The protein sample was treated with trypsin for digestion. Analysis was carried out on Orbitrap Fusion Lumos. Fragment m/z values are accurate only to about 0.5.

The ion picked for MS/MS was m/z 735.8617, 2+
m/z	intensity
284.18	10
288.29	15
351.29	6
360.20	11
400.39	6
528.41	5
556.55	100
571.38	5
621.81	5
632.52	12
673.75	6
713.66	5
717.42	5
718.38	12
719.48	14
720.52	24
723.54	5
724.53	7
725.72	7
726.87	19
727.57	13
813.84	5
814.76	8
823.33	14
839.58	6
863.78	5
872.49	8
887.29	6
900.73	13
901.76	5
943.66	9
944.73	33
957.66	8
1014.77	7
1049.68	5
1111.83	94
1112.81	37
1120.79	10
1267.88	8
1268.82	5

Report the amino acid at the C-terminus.
K, lysine.

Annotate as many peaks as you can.
y3+ = 351.29 | y6+ = 632.52 | y9+ = 900.73 | y10+ = 957.66 | y11+ = 1014.77 | y12+ = 1111.83 | y12++ = 556.55 | b5+ = 360.20 | b8+ = 571.38 | b10+ = 725.72 | b11+ = 839.58 | b13+ = 1049.68 | b14+ = 1120.79 | b15+ = 1267.88 | p-H2O++ = 726.87 | y9+ isotope = 901.76 | y12+ isotope = 1112.81 | b15+ isotope = 1268.82

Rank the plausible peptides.
GGGGMPGGPGNPLAFGK (confidence 99%)

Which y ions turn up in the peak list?
y3, y6, y9, y10, y11 and y12.

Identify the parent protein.
AAA+ ATPase domain-containing protein (SELMODRAFT_185567, D8T5C2), residues 196 to 212 (other genes whose proteins hold it: 1).